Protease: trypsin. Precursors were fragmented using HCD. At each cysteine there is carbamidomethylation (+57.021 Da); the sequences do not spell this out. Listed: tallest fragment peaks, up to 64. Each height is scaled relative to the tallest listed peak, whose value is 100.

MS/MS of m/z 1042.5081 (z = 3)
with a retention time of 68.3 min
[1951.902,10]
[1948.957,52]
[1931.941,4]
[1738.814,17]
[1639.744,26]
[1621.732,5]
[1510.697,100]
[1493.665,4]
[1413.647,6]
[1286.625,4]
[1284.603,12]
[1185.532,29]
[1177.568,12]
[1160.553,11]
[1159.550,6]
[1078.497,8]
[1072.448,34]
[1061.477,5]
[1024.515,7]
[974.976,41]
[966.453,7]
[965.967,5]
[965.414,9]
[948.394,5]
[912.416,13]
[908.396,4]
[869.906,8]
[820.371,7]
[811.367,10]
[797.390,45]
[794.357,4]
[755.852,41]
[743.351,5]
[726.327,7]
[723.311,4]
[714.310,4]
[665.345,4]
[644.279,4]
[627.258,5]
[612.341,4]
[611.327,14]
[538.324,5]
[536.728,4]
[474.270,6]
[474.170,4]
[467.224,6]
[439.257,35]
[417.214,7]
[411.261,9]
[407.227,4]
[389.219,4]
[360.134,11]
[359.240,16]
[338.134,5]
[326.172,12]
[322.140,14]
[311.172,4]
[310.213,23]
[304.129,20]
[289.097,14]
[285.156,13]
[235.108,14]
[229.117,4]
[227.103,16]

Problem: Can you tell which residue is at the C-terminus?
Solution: Arginine, R.

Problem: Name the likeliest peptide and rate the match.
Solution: YASICQANGLVPIVEPEVLCDGEHDLAR
Estimated probability: 99%

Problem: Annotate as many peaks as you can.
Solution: 227.103 internal EP; 229.117 internal VE; 235.108 b2; 285.156 internal NGL; 289.097 internal CQ; 304.129 b3-H2O; 310.213 internal LVP; 322.140 b3; 326.172 internal VEP; 359.240 y3; 360.134 internal CQA; 417.214 b4-H2O; 439.257 internal PIVE; 474.270 y4; 536.728 y9²⁺; 611.327 y5; 714.310 internal PEVLCD; 723.311 b6; 755.852 y13²⁺; 794.357 b7; 797.390 y7; 811.367 y14-H2O²⁺; 820.371 y14²⁺; 869.906 y15²⁺; 908.396 b8; 912.416 y8; 948.394 b9-NH3; 965.414 b9; 965.967 y17-H2O²⁺; 966.453 y17-NH3²⁺; 974.976 y17²⁺; 1024.515 y18²⁺; 1061.477 b10-NH3; 1072.448 y9; 1078.497 b10; 1159.550 b11-H2O; 1160.553 b11-NH3; 1177.568 b11; 1185.532 y10; 1284.603 y11; 1413.647 y12; 1493.665 y13-NH3; 1510.697 y13; 1621.732 y14-H2O; 1639.744 y14; 1738.814 y15; 1948.957 y17

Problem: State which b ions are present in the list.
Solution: b2, b3, b6, b7, b8, b9, b10 and b11.